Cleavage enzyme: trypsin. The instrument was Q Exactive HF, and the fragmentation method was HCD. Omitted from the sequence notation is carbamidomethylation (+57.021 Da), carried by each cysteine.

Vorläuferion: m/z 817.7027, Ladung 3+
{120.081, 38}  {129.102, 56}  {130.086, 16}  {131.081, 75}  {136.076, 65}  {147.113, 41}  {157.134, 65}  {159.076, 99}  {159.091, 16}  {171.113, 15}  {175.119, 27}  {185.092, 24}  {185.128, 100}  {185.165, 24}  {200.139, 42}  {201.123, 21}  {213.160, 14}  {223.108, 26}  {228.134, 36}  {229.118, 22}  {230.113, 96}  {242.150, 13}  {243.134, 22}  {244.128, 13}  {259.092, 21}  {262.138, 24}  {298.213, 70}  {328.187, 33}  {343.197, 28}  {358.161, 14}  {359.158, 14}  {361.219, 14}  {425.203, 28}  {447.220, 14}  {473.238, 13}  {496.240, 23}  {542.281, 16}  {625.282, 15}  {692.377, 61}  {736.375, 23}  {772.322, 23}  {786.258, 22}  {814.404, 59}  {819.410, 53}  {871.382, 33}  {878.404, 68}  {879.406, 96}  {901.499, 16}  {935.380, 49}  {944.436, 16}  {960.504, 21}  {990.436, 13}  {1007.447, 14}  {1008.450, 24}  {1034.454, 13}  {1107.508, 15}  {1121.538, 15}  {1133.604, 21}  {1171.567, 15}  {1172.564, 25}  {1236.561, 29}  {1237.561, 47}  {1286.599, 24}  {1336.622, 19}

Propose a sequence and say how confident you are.
SAALEEVLDKDDMVYM[Oxidation]EAYDK (secure, 99%)

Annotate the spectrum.
y(1) 147.113 | y(2) 262.138 | y(3) 425.203 | y(4) 496.240 | y(5) 625.282 | y(6) 772.322 | y(7) 935.380 | y(8) 1034.454 | y(16)^2 990.436 | b(2) 159.076 | b(3) 230.113 | b(4) 343.197 | b(12) 1286.599 | y(1)-H2O 129.102 | y(1)-NH3 130.086 | y(2)-H2O 244.128 | y(7)-CH4SO 871.382 | a(2) 131.081 | internal VLD 328.187 | internal EEV 358.161 | internal DKD 359.158 | imm(Y) 136.076